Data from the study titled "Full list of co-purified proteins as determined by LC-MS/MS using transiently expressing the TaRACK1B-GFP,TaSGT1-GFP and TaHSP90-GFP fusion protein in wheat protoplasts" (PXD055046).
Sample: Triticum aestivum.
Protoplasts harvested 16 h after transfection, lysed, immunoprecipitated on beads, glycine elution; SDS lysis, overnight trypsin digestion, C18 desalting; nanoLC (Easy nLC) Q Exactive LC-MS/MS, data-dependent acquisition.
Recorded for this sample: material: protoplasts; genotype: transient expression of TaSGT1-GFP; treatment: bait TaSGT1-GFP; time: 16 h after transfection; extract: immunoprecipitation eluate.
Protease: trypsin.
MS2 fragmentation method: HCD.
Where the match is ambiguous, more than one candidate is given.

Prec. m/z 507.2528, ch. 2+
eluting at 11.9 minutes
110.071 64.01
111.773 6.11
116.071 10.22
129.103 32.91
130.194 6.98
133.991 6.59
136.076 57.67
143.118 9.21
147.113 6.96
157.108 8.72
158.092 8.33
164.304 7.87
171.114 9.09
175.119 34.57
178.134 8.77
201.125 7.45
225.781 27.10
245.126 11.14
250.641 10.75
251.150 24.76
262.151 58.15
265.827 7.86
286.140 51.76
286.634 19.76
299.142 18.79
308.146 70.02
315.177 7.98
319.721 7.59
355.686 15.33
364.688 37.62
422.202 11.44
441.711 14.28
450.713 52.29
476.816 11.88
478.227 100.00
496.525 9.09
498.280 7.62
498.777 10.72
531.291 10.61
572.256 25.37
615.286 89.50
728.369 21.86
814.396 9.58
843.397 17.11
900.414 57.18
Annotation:
175.119: y1 +R
262.151: y2 +S
478.227: y4 +SE
615.286: y5 +H
308.146: y5²⁺
728.369: y6 +L
364.688: y6²⁺
843.397: y7 +D
422.202: y7²⁺
900.414: y8 +G
450.713: y8²⁺
171.114: b2 +IG
286.140: b3 +D
157.108: y1-H2O
158.092: y1-NH3
245.126: y2-NH3
299.142: y5-H2O²⁺
355.686: y6-H2O²⁺
441.711: y8-H2O²⁺
143.118: a2
251.150: int. LH
110.071: Imm-H
Top hit: IGDLHSESR
P(correct): 0.99
Modifications: none
Chemical formula: C41H68N14O16
Calculated mass: 1012.4938 Da
Mass error: -2.7 ppm
Share of listed intensity explained: 71%
Backbone bonds with an ion: 7 of 8
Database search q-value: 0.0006